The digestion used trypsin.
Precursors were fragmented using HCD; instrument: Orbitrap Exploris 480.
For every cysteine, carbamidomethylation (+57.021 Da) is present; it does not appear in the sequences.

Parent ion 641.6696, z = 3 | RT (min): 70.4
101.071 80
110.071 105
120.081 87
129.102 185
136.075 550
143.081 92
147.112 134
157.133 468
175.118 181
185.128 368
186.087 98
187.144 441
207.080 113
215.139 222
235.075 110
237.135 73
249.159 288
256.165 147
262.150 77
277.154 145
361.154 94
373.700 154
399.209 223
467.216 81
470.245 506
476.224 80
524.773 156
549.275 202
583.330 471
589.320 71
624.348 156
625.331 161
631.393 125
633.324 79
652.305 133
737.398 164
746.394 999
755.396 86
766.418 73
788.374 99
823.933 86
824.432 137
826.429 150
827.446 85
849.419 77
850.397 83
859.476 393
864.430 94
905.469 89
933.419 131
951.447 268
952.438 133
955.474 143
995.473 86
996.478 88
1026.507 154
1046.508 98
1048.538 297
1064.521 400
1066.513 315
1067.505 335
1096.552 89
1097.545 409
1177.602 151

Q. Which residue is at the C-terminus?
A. Arginine (R)

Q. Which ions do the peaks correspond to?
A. y1+ +R = 175.118 | y2+ +S = 262.150 | y3+ +H = 399.209 | y4+ +A = 470.245 | y5+ +L = 583.330 | y6+ +Y = 746.394 | y6++ = 373.700 | y7+ +I = 859.476 | y13++ = 766.418 | y14++ +D = 823.933 | b2+ +IY = 277.154 | b7+ = 850.397 | b8+ +T = 951.447 | b8++ = 476.224 | b9+ +L = 1064.521 | b10+ +I = 1177.602 | b8-H2O++ = 467.216 | b9-H2O+ = 1046.508 | a2+ = 249.159 | int. LA-CO = 157.133 | int. LA = 185.128 | int. TL-CO = 187.144 | int. TL = 215.139 | immonium H = 110.071 | immonium Y = 136.075 | y14++ isotope = 824.432

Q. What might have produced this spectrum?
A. IYDKTNDTLIYLAHSR
Match confidence: near certain